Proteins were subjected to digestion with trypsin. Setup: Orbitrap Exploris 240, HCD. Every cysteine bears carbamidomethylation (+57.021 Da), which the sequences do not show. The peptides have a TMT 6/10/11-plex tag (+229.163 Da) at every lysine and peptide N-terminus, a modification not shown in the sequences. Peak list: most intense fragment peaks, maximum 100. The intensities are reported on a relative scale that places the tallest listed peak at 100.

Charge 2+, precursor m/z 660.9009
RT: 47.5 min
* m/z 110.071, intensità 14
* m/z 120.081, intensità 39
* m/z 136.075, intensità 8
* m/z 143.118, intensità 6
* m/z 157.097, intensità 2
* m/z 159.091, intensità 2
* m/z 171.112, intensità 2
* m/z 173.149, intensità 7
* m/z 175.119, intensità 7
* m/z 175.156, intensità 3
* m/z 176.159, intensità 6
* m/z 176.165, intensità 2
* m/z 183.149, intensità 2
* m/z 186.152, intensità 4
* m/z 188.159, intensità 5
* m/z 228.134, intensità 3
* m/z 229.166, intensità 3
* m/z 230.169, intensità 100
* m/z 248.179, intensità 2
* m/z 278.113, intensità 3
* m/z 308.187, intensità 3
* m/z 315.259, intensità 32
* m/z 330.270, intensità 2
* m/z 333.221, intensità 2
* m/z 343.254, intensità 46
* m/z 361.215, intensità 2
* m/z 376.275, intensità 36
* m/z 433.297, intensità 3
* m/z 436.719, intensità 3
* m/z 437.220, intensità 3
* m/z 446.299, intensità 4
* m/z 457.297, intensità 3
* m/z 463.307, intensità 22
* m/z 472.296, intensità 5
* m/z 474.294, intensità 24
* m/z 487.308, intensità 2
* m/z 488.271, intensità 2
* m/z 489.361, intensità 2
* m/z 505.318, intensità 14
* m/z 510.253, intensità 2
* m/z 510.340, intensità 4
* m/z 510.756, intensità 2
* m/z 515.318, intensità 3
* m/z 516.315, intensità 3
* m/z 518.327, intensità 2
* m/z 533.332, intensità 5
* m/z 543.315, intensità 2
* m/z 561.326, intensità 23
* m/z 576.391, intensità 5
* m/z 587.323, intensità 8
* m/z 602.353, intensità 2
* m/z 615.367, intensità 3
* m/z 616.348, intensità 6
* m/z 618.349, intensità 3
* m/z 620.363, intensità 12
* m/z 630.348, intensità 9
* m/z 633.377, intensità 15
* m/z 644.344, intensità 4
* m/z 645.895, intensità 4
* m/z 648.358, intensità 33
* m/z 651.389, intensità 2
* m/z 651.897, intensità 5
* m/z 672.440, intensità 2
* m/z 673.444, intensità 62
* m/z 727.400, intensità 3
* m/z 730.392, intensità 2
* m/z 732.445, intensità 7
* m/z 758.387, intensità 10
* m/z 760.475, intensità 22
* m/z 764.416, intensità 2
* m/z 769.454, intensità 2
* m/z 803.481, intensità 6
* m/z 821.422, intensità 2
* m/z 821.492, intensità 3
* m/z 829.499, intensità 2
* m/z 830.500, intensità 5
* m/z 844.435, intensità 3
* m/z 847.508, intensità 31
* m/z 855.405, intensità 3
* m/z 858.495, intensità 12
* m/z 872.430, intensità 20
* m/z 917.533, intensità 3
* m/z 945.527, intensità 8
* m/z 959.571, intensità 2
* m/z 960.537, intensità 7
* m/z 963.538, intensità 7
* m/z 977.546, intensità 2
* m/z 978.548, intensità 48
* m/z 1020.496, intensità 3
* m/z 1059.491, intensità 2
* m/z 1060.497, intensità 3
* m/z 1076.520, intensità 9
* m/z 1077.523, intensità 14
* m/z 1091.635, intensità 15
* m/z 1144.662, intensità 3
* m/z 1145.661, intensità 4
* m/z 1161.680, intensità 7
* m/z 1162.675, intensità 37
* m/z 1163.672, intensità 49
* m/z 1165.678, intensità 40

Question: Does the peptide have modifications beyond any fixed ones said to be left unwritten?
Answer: No.

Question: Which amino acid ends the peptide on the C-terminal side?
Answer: K, that is, lysine.

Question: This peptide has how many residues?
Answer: Its length is 8 residues.

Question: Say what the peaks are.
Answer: 376.275 [y1 +K] | 463.307 [y2 +S] | 576.391 [y3 +L] | 673.444 [y4 +P] | 760.475 [y5 +S] | 847.508 [y6 +S] | 978.548 [y7 +M] | 343.254 [b1 +I] | 474.294 [b2 +M] | 561.326 [b3 +S] | 648.358 [b4 +S] | 858.495 [b6 +PL] | 945.527 [b7 +S] | 829.499 [y6-H2O] | 960.537 [y7-H2O] | 543.315 [b3-H2O] | 630.348 [b4-H2O] | 727.400 [b5-H2O] | 315.259 [a1] | 446.299 [a2] | 533.332 [a3] | 620.363 [a4] | 830.500 [a6] | 917.533 [a7] | 651.897 [precursor-H2O++] | 230.169 [whole tag]

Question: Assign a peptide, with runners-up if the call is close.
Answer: IMSSPLSK
Probability correct: 99%
Not ruled out: none in contention

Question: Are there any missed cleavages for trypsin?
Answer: There are none.

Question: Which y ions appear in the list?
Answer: y1, y2, y3, y4, y5, y6 and y7.

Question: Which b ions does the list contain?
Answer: b1, b2, b3, b4, b6 and b7.